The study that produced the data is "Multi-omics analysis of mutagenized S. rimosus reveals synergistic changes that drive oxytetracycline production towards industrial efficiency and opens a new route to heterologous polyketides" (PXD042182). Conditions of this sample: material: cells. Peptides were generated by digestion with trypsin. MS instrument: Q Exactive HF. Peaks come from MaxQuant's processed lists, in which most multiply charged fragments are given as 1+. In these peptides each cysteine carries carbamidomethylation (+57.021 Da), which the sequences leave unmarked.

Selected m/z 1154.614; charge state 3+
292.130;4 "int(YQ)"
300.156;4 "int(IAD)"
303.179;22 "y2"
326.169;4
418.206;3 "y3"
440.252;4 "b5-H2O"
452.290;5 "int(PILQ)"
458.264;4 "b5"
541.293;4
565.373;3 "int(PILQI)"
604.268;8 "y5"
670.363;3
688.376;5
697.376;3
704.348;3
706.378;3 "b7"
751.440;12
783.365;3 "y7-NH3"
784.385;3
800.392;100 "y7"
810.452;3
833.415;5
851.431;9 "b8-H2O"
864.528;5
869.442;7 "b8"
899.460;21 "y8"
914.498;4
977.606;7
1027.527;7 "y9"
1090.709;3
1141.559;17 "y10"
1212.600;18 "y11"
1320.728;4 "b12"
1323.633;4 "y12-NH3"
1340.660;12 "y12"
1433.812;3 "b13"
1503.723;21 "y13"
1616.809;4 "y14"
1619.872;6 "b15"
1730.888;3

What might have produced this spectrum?
TSVGLFTYPILQIADILLYQANQVPVGEDQR
Assignment confidence: confident

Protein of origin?
Tryptophan--tRNA ligase (trpS2, A0ABY3YZN8), residues 128 to 158.